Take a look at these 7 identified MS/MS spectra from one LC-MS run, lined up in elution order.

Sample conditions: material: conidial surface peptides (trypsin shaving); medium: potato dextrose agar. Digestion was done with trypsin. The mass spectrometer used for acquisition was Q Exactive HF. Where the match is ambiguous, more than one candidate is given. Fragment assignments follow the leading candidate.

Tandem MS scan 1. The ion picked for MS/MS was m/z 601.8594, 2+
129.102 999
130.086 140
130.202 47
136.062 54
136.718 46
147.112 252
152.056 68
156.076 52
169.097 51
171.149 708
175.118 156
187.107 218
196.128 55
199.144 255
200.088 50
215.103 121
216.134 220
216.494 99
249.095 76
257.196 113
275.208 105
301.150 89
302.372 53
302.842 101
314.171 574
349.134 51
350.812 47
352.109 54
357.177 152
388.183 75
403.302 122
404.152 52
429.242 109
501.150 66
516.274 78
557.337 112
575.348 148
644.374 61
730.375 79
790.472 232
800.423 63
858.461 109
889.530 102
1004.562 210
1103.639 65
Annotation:
* 147.112 = y1 +K
* 275.208 = y2 +K
* 403.302 = y3 +K
* 575.348 = y5 +GD
* 790.472 = y7 +SK
* 889.530 = y8 +V
* 1004.562 = y9 +D
* 1103.639 = y10 +V
* 199.144 = b2 +VV
* 314.171 = b3 +D
* 800.423 = b8
* 129.102 = y1-H2O
* 130.086 = y1-NH3
* 257.196 = y2-H2O
* 557.337 = y5-H2O
* 171.149 = a2
* 169.097 = int(VS-H2O)
* 187.107 = int(VS)
* 215.103 = int(VD)
* 216.134 = int(SK)
* 301.150 = int(KGD)
* 388.183 = int(SKGD)
* 429.242 = int(KGDK)
Interpretation: VVDVSKGDKKK
Posterior probability: 99%

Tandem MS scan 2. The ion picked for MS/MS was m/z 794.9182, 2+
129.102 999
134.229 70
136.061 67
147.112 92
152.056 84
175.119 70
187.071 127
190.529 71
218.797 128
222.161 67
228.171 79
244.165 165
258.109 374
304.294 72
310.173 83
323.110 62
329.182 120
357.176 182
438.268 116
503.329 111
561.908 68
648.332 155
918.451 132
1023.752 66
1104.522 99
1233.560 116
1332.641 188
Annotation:
* 147.112 = y1 +K
* 503.329 = y4 +RTV
* 918.451 = y8
* 1104.522 = y10 +AD
* 1233.560 = y11 +E
* 1332.641 = y12 +V
* 129.102 = y1-H2O
* 228.171 = y2-H2O
Interpretation: KKVEADGENDRTVK
Posterior probability: 90%

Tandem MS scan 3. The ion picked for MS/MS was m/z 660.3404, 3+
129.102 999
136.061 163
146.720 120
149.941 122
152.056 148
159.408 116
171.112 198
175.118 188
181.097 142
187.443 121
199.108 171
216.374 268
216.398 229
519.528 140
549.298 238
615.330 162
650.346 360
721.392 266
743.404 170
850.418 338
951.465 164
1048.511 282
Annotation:
* 175.118 = y1 +R
* 549.298 = y5
* 650.346 = y6 +T
* 721.392 = y7 +A
* 850.418 = y8 +E
* 951.465 = y9 +T
* 1048.511 = y10 +P
* 743.404 = b7
* 199.108 = b2-NH3
Interpretation: SKAKEAQSTPTEATTSSVR
Posterior probability: 90%

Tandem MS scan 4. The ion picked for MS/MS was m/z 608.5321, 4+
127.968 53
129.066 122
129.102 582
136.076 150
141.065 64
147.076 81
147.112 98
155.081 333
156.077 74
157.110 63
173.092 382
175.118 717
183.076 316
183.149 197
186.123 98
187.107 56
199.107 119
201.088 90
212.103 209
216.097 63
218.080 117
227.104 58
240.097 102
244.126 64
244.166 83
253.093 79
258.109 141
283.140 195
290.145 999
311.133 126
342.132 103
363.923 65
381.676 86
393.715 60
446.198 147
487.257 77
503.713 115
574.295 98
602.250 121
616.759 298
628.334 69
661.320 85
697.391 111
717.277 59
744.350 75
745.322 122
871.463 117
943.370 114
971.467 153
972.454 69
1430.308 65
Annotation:
* 175.118 = y1 +R
* 290.145 = y2 +D
* 381.676 = y7++
* 446.198 = y8++ +E
* 503.713 = y9++ +D
* 616.759 = y11++ +PE
* 744.350 = y21+++
* 201.088 = b2 +EA
* 258.109 = b3 +G
* 157.110 = y1-H2O
* 745.322 = y7-NH3
* 183.076 = b2-H2O
* 240.097 = b3-H2O
* 311.133 = b4-H2O
* 173.092 = a2
* 129.066 = int(AG)
* 199.107 = int(PE-CO)
* 216.097 = int(GAS)
* 227.104 = int(PE)
* 342.132 = int(PED)
Interpretation: EAGASSSDRKPIPEDEGGSRDDR
Posterior probability: 90%

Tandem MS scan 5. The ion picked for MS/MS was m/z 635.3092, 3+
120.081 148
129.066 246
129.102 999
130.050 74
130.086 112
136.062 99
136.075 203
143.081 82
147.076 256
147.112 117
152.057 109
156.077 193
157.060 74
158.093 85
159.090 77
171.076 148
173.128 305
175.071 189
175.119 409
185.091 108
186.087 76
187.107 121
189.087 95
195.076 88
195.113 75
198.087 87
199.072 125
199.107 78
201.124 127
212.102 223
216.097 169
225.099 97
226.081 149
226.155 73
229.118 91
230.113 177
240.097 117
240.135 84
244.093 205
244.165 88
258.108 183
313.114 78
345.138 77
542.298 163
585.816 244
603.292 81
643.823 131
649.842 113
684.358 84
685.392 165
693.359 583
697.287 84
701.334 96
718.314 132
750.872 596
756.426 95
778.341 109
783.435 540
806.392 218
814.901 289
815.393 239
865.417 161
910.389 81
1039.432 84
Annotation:
* 783.435 = y7
* 542.298 = y10++ +GSR
* 585.816 = y11++ +S
* 649.842 = y12++ +Q
* 693.359 = y13++ +S
* 750.872 = y14++ +D
* 814.901 = y15++ +Q
* 865.417 = y16++ +T
* 175.071 = b2 +SS
* 229.118 = y2-H2O
* 684.358 = y13-H2O++
* 806.392 = y15-NH3++
* 157.060 = b2-H2O
* 258.108 = b3-H2O
* 147.076 = a2
* 345.138 = int(TQD)
Interpretation: SSTQDSQSGSRPPSVREV
Posterior probability: 90%

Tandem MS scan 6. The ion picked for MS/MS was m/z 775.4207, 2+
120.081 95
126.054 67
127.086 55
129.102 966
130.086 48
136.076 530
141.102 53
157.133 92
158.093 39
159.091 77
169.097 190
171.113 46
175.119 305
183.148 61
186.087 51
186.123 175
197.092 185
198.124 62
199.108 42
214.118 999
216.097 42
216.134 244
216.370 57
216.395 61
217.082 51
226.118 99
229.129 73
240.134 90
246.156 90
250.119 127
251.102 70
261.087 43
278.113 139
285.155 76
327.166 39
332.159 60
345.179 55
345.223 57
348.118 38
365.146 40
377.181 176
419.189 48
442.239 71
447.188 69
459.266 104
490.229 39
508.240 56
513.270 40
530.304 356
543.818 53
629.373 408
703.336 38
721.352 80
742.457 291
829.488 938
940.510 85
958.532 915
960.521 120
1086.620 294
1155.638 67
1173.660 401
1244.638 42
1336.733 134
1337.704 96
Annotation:
* 175.119 = y1 +R
* 246.156 = y2 +A
* 345.223 = y3 +V
* 459.266 = y4 +N
* 530.304 = y5 +A
* 629.373 = y6 +V
* 742.457 = y7 +L
* 829.488 = y8 +S
* 958.532 = y9 +E
* 1086.620 = y10 +K
* 543.818 = y10++
* 1173.660 = y11 +S
* 1336.733 = y12 +Y
* 214.118 = b2 +VN
* 377.181 = b3 +Y
* 721.352 = b6 +SKE
* 158.093 = y1-NH3
* 229.129 = y2-NH3
* 442.239 = y4-NH3
* 1155.638 = y11-H2O
* 197.092 = b2-NH3
* 447.188 = b4-NH3
* 703.336 = b6-H2O
* 186.123 = a2
* 171.113 = int(VA)
* 186.087 = int(AN)
* 198.124 = int(SK-H2O)
* 216.134 = int(SK)
* 217.082 = int(ES)
* 250.119 = int(NY-CO)
* 251.102 = int(YS)
* 278.113 = int(NY)
* 285.155 = int(VAN)
* 327.166 = int(SKE-H2O)
* 345.179 = int(SKE)
* 365.146 = int(NYS)
* 508.240 = int(YSKE)
* 136.076 = Y immonium
Interpretation: VNYSKESLVANVAR
Posterior probability: 99%

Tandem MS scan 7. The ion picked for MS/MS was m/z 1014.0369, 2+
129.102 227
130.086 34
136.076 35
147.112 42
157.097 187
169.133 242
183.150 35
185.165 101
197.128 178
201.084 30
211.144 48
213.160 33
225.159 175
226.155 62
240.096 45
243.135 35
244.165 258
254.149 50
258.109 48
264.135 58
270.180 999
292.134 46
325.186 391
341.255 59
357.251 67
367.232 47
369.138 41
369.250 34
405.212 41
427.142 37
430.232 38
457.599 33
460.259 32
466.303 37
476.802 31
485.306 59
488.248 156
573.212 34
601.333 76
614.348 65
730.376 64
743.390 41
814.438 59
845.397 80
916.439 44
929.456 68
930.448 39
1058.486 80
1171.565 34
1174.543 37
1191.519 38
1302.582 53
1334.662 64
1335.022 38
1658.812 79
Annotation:
* 147.112 = y1 +K
* 244.165 = y2 +P
* 357.251 = y3 +L
* 485.306 = y4 +Q
* 614.348 = y5 +E
* 743.390 = y6 +E
* 814.438 = y7 +A
* 929.456 = y8 +D
* 1058.486 = y9 +E
* 1171.565 = y10 +L
* 1334.662 = y11 +Y
* 1658.812 = y14 +PVQ
* 157.097 = b2 +GV
* 270.180 = b3 +I
* 369.250 = b4 +V
* 466.303 = b5 +P
* 130.086 = y1-NH3
* 226.155 = y2-H2O
* 129.102 = a2
* 341.255 = a4
* 169.133 = int(VP-CO)
* 183.150 = int(LP-CO)
* 185.165 = int(VI-CO)
* 197.128 = int(VP)
* 211.144 = int(LP)
* 213.160 = int(VI)
* 240.096 = int(EQ-H2O)
* 243.135 = int(LE)
* 258.109 = int(EQ)
* 325.186 = int(PVQ)
* 405.212 = int(QYL)
* 488.248 = int(PVQY)
* 601.333 = int(PVQYL)
* 730.376 = int(PVQYLE)
* 136.076 = Y immonium
Interpretation: GVIVPVQYLEDAEEQLPK
Posterior probability: 99%